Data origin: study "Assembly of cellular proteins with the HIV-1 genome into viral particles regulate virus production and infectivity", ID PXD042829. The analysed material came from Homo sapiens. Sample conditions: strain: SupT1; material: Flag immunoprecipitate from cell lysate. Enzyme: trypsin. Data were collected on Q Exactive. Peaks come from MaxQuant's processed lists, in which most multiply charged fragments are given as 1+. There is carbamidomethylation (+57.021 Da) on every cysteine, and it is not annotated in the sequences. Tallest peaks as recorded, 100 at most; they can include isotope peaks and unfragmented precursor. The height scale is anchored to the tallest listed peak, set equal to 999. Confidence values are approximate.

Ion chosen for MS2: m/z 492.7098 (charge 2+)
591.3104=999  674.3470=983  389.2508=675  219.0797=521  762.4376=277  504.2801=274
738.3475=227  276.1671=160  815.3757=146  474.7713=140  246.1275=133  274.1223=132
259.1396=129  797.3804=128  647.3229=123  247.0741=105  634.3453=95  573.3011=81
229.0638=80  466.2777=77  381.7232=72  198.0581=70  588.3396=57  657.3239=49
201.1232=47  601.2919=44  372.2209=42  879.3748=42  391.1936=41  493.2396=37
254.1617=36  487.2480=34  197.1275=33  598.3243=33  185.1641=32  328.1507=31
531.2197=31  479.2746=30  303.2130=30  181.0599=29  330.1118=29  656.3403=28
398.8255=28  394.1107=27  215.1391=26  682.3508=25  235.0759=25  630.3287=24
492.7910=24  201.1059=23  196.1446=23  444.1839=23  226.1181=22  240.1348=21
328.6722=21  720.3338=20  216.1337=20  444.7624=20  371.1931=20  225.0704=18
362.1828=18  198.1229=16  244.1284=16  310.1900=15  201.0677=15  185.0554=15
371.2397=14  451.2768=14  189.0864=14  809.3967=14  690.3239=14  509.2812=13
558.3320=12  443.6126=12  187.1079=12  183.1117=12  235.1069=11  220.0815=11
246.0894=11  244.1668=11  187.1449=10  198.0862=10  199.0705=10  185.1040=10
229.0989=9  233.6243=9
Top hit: DMM(+15.99)SDLTR
Confidence in the match: very strong
Runners-up: none
Mods: oxidation on M3
Formula: C37H65N11O16S2
Calculated monoisotopic mass: 983.4052 Da
Precursor mass error: -0.2 ppm
Intensity explained: 64%
Cleavages seen: 5 of 7
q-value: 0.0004
From protein: Engulfment and cell motility protein 1 (ELMO1, Q92556)
Location: 676-683
Taxon: Homo sapiens
Observed mass: 983.405 Da
Identified fragments:
  187.1449 int(LT-CO)
  197.1275 int(LT-H2O)
  215.1391 int(LT)
  219.0797 a2
  220.0815 a2 iso1
  229.0638 b2-H2O
  235.0759 int(M(+15.99)S)
  244.1284 y4-NH3++
  247.0741 b2
  259.1396 y2-NH3
  276.1671 y2
  330.1118 b3-CH4SO
  371.2397 y3-H2O
  372.2209 y3-NH3
  389.2508 y3
  394.1107 b3
  487.2480 y4-NH3
  504.2801 y4
  573.3011 y5-H2O
  591.3104 y5
  674.3470 y6-CH4SO
  720.3338 y6-H2O
  738.3475 y6